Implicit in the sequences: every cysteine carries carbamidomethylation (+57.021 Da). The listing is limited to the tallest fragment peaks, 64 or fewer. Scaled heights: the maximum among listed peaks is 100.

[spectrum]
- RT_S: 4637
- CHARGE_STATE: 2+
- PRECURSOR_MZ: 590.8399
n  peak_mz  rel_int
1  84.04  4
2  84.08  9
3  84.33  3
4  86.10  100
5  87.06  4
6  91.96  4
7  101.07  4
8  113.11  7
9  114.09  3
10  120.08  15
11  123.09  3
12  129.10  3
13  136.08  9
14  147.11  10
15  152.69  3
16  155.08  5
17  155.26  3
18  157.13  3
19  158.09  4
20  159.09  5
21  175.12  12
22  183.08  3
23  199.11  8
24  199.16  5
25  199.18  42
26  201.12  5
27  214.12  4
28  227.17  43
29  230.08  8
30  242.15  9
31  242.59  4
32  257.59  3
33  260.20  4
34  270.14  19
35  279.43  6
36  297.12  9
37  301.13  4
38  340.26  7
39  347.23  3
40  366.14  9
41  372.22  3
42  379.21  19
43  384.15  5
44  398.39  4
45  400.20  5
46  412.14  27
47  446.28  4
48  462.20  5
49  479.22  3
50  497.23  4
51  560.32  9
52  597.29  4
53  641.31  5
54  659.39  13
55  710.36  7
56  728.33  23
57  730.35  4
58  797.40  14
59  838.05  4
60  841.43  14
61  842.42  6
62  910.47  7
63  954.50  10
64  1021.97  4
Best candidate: LLIISFDGFR
Chance of being right: 50%
Runners-up: LLLISFDGFR (50%)
The sequence fits with Ile and with Leu.
Measured neutral mass: 1179.665 Da
Explained peaks (first sequence):
ion	m/z
immonium L/I	86.10
immonium F	120.08
y1-NH3	158.09
y1	175.12
a2	199.18
internal IS	201.12
b2	227.17
b3	340.26
y3	379.21
y5	641.31
y6	728.33
y7	841.43
y8	954.50

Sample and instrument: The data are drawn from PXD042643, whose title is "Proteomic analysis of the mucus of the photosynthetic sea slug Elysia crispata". Species sampled: Elysia crispata. Recorded for this sample: material: mucus; time: adult. The digestion used trypsin. Instrument used: Q Exactive. Fragmentation used: HCD.